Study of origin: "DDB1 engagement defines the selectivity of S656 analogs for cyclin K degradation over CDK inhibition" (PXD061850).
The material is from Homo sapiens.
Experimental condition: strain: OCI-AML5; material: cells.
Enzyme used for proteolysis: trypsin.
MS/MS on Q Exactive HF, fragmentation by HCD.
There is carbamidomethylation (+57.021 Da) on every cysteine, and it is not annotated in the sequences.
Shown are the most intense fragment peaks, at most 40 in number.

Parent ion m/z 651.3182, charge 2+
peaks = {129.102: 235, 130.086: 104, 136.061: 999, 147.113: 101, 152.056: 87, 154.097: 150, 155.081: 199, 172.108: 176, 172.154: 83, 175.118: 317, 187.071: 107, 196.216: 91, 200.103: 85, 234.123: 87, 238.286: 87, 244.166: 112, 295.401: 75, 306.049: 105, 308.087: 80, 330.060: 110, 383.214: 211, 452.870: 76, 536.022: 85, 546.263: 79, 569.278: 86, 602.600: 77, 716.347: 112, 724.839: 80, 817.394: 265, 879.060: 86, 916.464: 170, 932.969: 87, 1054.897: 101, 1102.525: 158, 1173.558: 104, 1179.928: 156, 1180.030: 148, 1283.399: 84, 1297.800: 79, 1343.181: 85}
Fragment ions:
175.118 → y1
383.214 → y3
569.278 → y5
716.347 → y6
817.394 → y7
916.464 → y8
1102.525 → y10
1173.558 → y11
200.103 → b2
172.108 → a2
Peptide: QAGEVTFADAHR (secure, 99%)
Modified residues: none; Calculated monoisotopic mass: 1300.6160 Da; From protein: Serine/arginine-rich splicing factor 5 (SRSF5, Q13243); Protein positions: 130-141; Taxon: Homo sapiens; Measured neutral mass: 1300.622 Da